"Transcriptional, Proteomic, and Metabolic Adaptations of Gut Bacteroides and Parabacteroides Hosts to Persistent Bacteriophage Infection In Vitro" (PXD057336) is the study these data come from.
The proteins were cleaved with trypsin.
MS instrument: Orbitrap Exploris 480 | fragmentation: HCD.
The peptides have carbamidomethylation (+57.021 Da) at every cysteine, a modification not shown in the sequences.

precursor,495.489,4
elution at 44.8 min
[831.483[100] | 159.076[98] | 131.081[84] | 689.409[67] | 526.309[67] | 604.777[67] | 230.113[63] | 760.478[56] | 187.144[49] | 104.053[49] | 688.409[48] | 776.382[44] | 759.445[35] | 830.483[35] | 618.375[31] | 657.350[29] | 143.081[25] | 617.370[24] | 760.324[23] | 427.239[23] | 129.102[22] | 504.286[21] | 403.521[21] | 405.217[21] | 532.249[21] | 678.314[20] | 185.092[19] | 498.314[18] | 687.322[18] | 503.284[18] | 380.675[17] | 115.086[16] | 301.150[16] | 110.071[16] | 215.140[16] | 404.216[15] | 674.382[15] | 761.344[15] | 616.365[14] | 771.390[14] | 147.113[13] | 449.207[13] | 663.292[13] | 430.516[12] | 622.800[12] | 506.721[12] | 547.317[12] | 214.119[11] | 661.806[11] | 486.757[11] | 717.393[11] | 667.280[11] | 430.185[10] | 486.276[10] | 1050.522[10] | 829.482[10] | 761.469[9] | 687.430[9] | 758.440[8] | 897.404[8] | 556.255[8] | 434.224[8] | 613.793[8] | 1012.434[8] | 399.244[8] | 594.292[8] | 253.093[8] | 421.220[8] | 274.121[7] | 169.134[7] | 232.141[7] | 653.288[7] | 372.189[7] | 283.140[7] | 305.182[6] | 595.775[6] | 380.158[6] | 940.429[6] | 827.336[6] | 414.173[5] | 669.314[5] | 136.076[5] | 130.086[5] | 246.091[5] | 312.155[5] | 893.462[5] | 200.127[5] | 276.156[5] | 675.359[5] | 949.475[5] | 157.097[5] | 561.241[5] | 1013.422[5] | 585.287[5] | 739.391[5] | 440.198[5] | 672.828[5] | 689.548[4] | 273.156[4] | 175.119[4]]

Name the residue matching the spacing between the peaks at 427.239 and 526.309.
For a gap of 99.070, the match is valine (V), with residue mass 99.068.

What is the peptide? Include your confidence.
NRGVVMNPVDHPMGGGEGR [very strong, 99%]

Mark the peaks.
y1 (175.119), y2 (232.141), y6 (532.249), y7 (663.292), y8(2+) (380.675), y9 (897.404), y9(2+) (449.207), y10 (1012.434), y10(2+) (506.721), y11(2+) (556.255), y12(2+) (604.777), y12(3+) (403.521), y13(2+) (661.806), b4 (427.239), b5 (526.309), b6 (657.350), b7 (771.390), y9-18(2+) (440.198), y12-18(2+) (595.775), y13-17(2+) (653.288), a5 (498.314), internal MGG (246.091), internal PVD (312.155), immonium M (104.053), immonium H (110.071)
Further peaks fit a co-eluting peptide: SAAAALVGAEK, 2+, precursor 494.28. Ions: y1 (147.113), b2 (159.076), b3 (230.113), y2 (276.156), b4 (301.150), b5 (372.189), y4 (404.216), y5 (503.284), y6 (616.365), y8 (758.440), y9 (829.482)